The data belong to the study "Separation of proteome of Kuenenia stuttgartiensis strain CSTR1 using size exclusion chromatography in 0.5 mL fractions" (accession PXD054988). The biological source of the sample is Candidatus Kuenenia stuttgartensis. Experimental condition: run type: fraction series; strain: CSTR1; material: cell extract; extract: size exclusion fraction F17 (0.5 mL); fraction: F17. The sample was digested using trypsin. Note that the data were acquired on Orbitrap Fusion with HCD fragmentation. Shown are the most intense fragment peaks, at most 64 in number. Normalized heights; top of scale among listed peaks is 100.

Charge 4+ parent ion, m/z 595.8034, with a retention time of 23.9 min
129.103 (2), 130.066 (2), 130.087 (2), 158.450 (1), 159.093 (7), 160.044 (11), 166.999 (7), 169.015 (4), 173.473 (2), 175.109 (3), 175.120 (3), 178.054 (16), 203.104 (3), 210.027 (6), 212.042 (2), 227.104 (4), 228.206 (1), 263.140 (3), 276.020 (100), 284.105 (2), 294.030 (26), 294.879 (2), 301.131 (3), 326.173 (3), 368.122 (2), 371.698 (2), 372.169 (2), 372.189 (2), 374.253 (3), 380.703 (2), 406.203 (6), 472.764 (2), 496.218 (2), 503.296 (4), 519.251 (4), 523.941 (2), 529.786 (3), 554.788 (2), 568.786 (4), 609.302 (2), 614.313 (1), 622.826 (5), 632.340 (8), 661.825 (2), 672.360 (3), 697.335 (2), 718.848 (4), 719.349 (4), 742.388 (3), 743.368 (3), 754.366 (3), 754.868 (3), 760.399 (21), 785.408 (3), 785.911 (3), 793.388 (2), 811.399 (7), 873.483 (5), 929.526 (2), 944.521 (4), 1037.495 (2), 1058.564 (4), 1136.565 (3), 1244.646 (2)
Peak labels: 175.120 is y_1 | 374.253 is y_3 | 503.296 is y_4 | 632.340 is y_5 | 760.399 is y_6 | 380.703 is y_6^2 | 873.483 is y_7 | 944.521 is y_8 | 472.764 is y_8^2 | 1058.564 is y_9 | 529.786 is y_9^2 | 1244.646 is y_10 | 622.826 is y_10^2 | 672.360 is y_11^2 | 785.408 is y_13^2 | 523.941 is y_13^3 | 203.104 is b_2 | 811.399 is b_7 | 406.203 is b_7^2 | 1037.495 is b_9 | 519.251 is b_9^2 | 1136.565 is b_10 | 568.786 is b_10^2 | 661.825 is b_11^2 | 718.848 is b_12^2 | 754.366 is b_13^2 | 742.388 is y_6-H2O | 743.368 is y_6-NH3 | 371.698 is y_6-H2O^2 | 372.189 is y_6-NH3^2 | 614.313 is y_10-NH3^2 | 793.388 is b_7-H2O | 175.109 is a_2 | 326.173 is internal-PEV | 368.122 is internal-HDD | 372.169 is internal-WNA | 496.218 is internal-KHDD | 697.335 is internal-PEVWNA | 159.093 is imm(W) | 719.349 is b_12^2+i | 754.868 is b_13^2+i | 785.911 is y_13^2+i
Interpretation: TTLKHDDPEVWNAIQEEAKR
ID confidence: 99%
Molecular formula: C103H162N30O35 | Calculated mass: 2379.1819 Da | Precursor mass error: +1.1 ppm | Matched intensity: 43% | Protein match: Serine hydroxymethyltransferase (glyA, A0A2C9CE24) | Position in protein: 2-21 | Protein's organism: Kuenenia stuttgartiensis